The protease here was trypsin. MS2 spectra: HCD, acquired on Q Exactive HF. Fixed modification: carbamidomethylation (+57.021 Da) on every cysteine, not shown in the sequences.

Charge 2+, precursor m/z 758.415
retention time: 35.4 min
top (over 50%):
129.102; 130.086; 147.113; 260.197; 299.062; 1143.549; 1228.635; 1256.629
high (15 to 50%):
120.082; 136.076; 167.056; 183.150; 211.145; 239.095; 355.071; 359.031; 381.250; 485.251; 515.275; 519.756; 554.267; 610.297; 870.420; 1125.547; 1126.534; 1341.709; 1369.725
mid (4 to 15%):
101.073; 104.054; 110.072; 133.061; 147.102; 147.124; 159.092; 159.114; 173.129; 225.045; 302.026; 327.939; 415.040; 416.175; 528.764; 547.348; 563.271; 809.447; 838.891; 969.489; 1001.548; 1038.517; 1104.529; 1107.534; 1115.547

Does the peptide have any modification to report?
No, there is none to report.

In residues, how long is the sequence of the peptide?
13 residues in total.

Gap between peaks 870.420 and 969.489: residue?
They sit 99.069 apart, and that matches valine (V) (residue mass 99.068).

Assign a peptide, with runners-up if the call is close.
MNIRPEEVSSIIK
Estimated confidence: confident, 99%

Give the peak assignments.
147.113 y1 | 1256.629 b11 | 260.197 y2 | 1143.549 b10 | 129.102 y1-H2O | 1228.635 a11 | 130.086 y1-NH3 | 1125.547 b10-H2O | 1369.725 b12 | 870.420 b7 | 515.275 b4 | 519.756 b9-H2O^2 | 485.251 b8^2 | 1126.534 b10-NH3 | 1038.517 b9-H2O | 1001.548 y9 | 104.054 M immonium | 969.489 b8 | 563.271 b10-H2O^2 | 528.764 b9^2 | 547.348 y5

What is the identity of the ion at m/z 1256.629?
For m/z 1256.629, the assignment is b11: the first 11 residues (MNIRPEEVSSI), charge 1+.

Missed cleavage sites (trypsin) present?
None.

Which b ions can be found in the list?
b4, b7, b8, b9, b10, b11 and b12.

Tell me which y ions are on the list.
y1, y2, y5 and y9.